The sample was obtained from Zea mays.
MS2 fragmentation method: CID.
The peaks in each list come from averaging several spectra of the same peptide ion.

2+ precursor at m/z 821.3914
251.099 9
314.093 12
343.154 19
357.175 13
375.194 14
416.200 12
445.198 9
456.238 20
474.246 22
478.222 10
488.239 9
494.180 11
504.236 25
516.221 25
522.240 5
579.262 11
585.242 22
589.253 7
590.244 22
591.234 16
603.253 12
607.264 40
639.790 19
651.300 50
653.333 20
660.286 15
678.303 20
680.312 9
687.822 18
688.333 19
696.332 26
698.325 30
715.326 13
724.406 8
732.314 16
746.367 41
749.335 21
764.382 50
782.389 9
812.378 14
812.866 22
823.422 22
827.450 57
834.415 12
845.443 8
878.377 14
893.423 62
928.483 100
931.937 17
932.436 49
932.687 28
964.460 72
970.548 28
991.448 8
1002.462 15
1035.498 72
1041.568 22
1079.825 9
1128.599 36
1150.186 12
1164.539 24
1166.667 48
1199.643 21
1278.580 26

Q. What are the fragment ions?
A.
y3 375.194
y4 504.236
y5 651.300
y6 764.382
y7 893.423
y8 964.460
y9 1035.498
y10 1164.539
y11 1278.580
y11^2 639.790
y12^2 696.332
b2 251.099
b4 478.222
b5 607.264
b6 678.303
b7 749.335
b8 878.377
b9 991.448
y6-18 746.367
y12-17^2 687.822
b5-18 589.253
b5-17 590.244
b6-18 660.286
b7-17 732.314
a5 579.262
precursor-18^2 812.378
precursor-17^2 812.866
internal INE 357.175
y12-17^2 iso1 688.333

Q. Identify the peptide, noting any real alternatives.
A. YSINEAAELFEEAR - 99%

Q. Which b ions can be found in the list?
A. b2, b4, b5, b6, b7, b8 and b9.

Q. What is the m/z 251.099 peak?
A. m/z 251.099 represents b2, namely the first 2 residues (YS), charge 1+.

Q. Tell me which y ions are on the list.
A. y3, y4, y5, y6, y7, y8, y9, y10, y11 and y12.